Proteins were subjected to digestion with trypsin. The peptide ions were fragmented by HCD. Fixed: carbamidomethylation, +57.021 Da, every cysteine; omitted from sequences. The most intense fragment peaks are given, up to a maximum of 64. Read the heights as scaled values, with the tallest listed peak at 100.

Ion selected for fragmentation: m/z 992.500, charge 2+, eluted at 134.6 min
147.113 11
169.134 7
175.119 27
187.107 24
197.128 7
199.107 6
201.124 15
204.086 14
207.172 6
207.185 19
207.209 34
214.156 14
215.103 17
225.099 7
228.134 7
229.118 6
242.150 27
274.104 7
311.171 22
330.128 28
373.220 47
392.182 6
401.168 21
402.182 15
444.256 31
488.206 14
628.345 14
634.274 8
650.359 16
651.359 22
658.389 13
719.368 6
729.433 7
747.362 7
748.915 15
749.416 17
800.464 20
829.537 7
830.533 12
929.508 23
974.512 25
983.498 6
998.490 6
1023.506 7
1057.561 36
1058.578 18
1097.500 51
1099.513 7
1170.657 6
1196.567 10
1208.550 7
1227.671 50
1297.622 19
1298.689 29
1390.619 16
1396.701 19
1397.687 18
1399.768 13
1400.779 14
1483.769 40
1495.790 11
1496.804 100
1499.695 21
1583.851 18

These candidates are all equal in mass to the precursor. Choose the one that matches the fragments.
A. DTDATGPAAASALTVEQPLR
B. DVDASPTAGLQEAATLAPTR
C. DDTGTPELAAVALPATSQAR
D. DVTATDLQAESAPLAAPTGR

Option B, DVDASPTAGLQEAATLAPTR. b and y ions matched to peaks: 2 for A, 19 for B, 1 for C and 2 for D.

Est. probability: 99%
Annotated peaks:
y1 175.119
a2 187.107
int. PT 199.107
int. LQ-CO 214.156
b2 215.103
int. LQ 242.150
int. DAS 274.104
b3 330.128
y3 373.220
b4 401.168
y4 444.256
b5 488.206
y6 658.389
y7 729.433
y15++ 748.915
y15++ 13C 749.416
y8 800.464
y9 929.508
p-H2O++ 983.498
y10 1057.561
y11 1170.657
y12 1227.671
y13 1298.689
y14 1399.768
y14 13C 1400.779
y15 1496.804
y16 1583.851